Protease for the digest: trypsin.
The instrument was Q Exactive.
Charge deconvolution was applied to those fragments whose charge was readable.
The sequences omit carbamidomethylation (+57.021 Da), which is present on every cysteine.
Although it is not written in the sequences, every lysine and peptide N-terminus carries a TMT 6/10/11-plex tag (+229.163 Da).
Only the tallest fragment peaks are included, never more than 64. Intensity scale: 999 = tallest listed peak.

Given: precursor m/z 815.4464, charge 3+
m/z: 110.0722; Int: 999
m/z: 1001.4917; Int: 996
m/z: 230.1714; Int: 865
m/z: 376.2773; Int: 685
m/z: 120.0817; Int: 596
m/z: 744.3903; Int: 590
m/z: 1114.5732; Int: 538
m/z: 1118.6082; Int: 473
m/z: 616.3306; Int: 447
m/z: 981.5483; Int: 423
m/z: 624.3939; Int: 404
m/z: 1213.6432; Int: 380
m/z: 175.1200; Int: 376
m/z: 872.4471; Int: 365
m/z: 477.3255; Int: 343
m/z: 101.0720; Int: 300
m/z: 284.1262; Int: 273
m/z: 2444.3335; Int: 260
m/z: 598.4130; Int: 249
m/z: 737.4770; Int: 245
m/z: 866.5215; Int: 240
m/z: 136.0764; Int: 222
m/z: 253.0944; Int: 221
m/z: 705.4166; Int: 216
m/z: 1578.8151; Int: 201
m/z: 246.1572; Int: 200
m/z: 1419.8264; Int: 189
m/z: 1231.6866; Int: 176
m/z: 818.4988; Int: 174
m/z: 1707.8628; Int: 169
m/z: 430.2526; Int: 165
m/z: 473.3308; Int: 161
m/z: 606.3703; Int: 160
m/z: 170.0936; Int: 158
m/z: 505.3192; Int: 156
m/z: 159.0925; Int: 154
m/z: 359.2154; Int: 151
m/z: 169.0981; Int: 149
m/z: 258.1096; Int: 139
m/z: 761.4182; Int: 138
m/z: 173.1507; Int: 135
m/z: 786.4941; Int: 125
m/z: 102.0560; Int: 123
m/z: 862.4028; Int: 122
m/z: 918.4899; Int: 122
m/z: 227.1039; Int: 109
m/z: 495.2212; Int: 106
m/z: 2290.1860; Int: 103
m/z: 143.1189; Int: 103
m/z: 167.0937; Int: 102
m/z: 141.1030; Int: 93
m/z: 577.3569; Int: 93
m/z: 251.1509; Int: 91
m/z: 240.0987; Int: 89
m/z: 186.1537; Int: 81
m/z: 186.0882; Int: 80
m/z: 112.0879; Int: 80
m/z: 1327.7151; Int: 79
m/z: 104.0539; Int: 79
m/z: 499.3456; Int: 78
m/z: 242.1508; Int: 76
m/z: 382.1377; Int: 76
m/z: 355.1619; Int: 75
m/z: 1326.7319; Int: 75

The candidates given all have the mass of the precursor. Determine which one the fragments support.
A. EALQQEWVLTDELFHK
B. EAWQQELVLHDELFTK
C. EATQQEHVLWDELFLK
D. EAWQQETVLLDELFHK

EAWQQELVLHDELFTK, candidate B. b and y ion matches: 8 for A, 19 for B, 3 for C and 7 for D.

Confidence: 0.99
What each peak is: 101.07 Imm-Q, 102.06 Imm-E, 110.07 Imm-H, 120.08 Imm-F, 159.09 Imm-W, 230.17 whole tag, 240.10 int. QE-H2O, 251.15 int. LH, 253.09 int. HD, 258.11 int. QE, 359.22 b1+, 376.28 y1+, 382.14 int. HDE, 430.25 b2+, 477.33 y2+, 495.22 int. LHDE, 616.33 b3+, 624.39 y3+, 737.48 y4+, 744.39 b4+, 866.52 y5+, 872.45 b5+, 981.55 y6+, 1001.49 b6+, 1114.57 b7+, 1118.61 y7+, 1213.64 b8+, 1231.69 y8+, 1326.73 b9+, 1578.82 b11+, 1707.86 b12+, 2444.33 precursor+